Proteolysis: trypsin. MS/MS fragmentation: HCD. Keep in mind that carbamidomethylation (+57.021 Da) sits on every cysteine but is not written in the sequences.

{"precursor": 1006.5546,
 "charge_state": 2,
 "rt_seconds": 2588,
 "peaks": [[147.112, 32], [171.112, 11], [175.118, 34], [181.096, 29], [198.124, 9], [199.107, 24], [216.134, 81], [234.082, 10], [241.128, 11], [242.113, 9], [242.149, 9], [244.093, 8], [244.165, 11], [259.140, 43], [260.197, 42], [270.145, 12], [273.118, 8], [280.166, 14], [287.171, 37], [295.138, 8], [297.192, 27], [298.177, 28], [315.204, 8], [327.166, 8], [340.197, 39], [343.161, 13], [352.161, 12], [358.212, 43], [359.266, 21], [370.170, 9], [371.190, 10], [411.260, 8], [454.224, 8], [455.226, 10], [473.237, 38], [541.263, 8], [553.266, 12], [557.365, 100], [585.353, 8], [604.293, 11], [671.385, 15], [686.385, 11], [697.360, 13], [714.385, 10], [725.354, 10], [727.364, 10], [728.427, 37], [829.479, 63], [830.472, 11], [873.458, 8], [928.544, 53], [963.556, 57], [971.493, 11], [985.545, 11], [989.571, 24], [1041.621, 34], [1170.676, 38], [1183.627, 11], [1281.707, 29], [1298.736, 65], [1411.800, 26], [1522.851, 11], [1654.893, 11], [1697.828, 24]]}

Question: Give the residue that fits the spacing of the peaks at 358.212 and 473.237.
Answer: The gap equals 115.025 and corresponds to aspartate (D), which has a residue mass of 115.027.

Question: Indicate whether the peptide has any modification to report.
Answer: Yes, specifically carbamylation on the N-terminus.

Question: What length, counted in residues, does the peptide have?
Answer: Its length is 18 residues.

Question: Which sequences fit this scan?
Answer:
1) (+43.01)-SKVDQIQEIVTGNPTVIK: high

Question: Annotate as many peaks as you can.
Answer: y1 (147.11); internal PT-CO (171.11); internal PT-H2O (181.10); internal PT (199.11); b2-H2O (241.13); b2-NH3 (242.11); internal QI (242.15); internal DQ (244.09); b2 (259.14); y2 (260.20); internal TGN (273.12); internal PTV-H2O (280.17); internal PTV (298.18); b3-H2O (340.20); internal VDQ (343.16); b3 (358.21); y3 (359.27); internal TGNP (370.17); internal IQE (371.19); internal PTVI (411.26); b4-H2O (455.23); b4 (473.24); y5 (557.37); a6 (686.39); b6-NH3 (697.36); b6 (714.39); y7 (728.43); y8 (829.48); y9 (928.54); b8 (971.49); y10 (1041.62); y11 (1170.68); b10 (1183.63); y12-NH3 (1281.71); y12 (1298.74); y13 (1411.80); y14-NH3 (1522.85); y15 (1654.89)

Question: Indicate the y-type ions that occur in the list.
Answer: y1, y2, y3, y5, y7, y8, y9, y10, y11, y12, y13 and y15.

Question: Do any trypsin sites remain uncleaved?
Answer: 1 (after K2).